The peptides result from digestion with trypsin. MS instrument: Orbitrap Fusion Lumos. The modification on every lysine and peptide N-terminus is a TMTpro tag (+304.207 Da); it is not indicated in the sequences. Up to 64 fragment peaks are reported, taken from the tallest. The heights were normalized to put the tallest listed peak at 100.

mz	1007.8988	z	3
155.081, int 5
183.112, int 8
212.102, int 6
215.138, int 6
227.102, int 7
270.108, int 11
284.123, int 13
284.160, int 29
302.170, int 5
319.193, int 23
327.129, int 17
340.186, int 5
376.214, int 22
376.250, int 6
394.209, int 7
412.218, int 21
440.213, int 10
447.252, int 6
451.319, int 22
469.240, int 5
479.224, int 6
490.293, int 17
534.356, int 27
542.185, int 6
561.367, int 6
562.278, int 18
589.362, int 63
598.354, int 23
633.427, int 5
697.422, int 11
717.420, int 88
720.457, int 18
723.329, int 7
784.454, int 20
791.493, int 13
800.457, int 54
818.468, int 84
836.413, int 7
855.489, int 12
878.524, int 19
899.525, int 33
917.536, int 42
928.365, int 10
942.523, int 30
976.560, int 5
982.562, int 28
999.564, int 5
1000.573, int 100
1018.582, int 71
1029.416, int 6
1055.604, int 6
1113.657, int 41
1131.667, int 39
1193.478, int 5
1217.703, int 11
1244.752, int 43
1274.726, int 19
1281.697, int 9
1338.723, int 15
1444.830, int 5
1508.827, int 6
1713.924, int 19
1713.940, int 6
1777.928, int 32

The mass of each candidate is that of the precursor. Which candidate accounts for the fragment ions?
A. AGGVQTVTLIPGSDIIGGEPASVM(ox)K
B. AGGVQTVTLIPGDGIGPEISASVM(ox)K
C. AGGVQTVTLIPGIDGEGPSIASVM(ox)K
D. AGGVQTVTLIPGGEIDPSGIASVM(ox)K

Choice B, AGGVQTVTLIPGDGIGPEISASVM(ox)K. Matched fragment ions of the b and y series: 16 for A, 20 for B, 17 for C and 15 for D.

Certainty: 99%
Peak annotations:
b8-H2O 1000.573
b5 717.420
b6 818.468
b8 1018.582
b4 589.362
b6-H2O 800.457
b10 1244.752
b7 917.536
b9-H2O 1113.657
b9 1131.667
b7-H2O 899.525
y15 1777.928
y6 942.523
internal TVT-H2O 284.160
y2-CH4SO 534.356
y2 598.354
y1 451.319
y4 784.454
y10-CH4SO 1274.726
y6-CH4SO 878.524
y15-CH4SO 1713.924
y4-CH4SO 720.457
b3 490.293
internal PGDG 327.129
y10 1338.723
internal GPE 284.123
y5-CH4SO 791.493
y5 855.489
y3 697.422
y9-CH4SO 1217.703
internal PGD 270.108
internal PGDGI 440.213
y9 1281.697
internal PE 227.102
y7 1055.604
y12 1508.827
a4 561.367
b1 376.250
internal TL 215.138
internal PG 155.081
y12-CH4SO 1444.830
y3-CH4SO 633.427
internal PEI 340.186
internal TVT 302.170